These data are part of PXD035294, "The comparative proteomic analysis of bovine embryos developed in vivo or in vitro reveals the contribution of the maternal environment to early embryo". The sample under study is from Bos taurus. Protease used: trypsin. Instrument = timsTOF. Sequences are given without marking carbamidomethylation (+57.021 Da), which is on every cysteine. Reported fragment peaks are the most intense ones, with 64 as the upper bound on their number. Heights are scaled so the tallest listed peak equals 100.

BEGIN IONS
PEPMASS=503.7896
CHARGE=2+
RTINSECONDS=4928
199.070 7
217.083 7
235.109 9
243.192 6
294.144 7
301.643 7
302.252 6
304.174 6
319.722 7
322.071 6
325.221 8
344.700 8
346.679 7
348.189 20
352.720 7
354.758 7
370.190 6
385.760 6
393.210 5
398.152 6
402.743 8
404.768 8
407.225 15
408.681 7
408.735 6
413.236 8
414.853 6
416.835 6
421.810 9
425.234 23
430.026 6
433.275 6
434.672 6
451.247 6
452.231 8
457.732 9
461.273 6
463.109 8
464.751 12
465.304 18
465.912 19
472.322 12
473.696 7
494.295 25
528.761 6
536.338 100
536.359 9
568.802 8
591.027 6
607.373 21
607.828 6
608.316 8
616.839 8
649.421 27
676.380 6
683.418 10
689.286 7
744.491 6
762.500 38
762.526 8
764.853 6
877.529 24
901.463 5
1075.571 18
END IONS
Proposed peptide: EDIILLYK
Estimated probability: 98%
PTMs: none
Mass error: -9.9 ppm
Intensity explained: 26%
Backbone bonds with an ion: 4 of 7
Organism: Bos taurus
Precursor neutral mass: 1005.565 Da
Order taken from the database: L5-K8
Labelled peaks:
536.338	y4
649.421	y5
762.500	y6
877.529	y7